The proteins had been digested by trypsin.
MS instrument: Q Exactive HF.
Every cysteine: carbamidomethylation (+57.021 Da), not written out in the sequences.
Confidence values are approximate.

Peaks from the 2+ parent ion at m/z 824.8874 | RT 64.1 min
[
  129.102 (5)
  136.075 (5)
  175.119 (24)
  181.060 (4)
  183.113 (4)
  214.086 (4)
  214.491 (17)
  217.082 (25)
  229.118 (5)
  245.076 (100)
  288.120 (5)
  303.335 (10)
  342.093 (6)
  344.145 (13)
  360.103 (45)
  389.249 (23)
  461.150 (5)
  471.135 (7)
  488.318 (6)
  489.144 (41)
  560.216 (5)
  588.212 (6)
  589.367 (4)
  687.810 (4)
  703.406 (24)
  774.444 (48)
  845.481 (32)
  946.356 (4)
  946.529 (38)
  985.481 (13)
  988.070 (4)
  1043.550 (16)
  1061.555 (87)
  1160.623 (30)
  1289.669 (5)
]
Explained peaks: 175.12 y1 +R | 389.25 y3 +TI | 488.32 y4 +V | 589.37 y5 +T | 703.41 y6 +N | 774.44 y7 +A | 845.48 y8 +A | 946.53 y9 +T | 1061.56 y10 +D | 1160.62 y11 +V | 1289.67 y12 +E | 245.08 b2 +DE | 360.10 b3 +D | 489.14 b4 +E | 588.21 b5 +V | 946.36 b9 | 1043.55 y10-H2O | 342.09 b3-H2O | 471.14 b4-H2O | 217.08 a2 | 461.15 a4 | 560.22 a5 | 229.12 int. EV | 288.12 int. DTA | 344.15 int. DEV
Hits:
  DEDEVDTAANTVTIR - confident, 99%
Backbone bonds with an ion: 12 of 14
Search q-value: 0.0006
Species: Stylophora pistillata
Precursor neutral mass: 1647.760 Da